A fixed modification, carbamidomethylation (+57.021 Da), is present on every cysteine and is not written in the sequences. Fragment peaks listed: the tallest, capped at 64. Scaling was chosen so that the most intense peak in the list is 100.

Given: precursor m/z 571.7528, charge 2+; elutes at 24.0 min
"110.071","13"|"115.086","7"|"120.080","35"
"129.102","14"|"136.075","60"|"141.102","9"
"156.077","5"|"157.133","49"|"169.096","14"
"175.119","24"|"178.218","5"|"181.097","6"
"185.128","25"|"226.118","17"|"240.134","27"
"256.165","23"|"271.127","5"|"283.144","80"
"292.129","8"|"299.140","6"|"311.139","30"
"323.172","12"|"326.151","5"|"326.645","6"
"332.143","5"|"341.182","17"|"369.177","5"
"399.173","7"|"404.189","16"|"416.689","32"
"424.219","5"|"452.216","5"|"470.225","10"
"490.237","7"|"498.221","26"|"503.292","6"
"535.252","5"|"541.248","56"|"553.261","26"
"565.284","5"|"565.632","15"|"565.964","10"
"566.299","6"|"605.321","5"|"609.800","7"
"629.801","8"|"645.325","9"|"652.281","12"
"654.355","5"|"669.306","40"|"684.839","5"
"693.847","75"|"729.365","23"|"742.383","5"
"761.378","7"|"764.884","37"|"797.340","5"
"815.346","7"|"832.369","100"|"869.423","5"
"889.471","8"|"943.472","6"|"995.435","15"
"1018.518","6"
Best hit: FYYQHNDR
Match confidence: secure, 99%
Molecular formula: C52H67N15O15; Calculated monoisotopic mass: 1141.4941 Da; Share of listed intensity explained: 50%; Backbone bonds with an ion: 6 of 7; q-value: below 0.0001; Order taken from the database: N6-D7
Peak annotations:
ion	m/z
y1	175.119
y3	404.189
y4	541.248
y4^2+	271.127
y5	669.306
y6	832.369
y6^2+	416.689
y7	995.435
y7^2+	498.221
b2	311.139
y5-17	652.281
y5-18^2+	326.151
y5-17^2+	326.645
y6-17	815.346
a2	283.144
YQ internal	292.129
imm(H)	110.071
imm(F)	120.080
imm(Y)	136.075

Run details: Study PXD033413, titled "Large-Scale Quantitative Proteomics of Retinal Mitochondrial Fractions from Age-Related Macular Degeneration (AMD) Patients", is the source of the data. The sample was obtained from Homo sapiens. Label-free quantitative proteomics of organelle (mitochondria)-enriched fractions of retinal pigment epithelium from human donor eyes, comparing donors without AMD (Minnesota Grading System stage 1) with donors with early AMD (stage 2). The aim is to find dysregulation of the RPE mitochondrial proteome during the transition from healthy aging to early AMD. The sample: material: retinal pigment epithelium, organelle-enriched fraction; clinical group: early AMD (Minnesota Grading System stage 2). Peptides were produced with trypsin as the protease. Instrument: Orbitrap Fusion Lumos.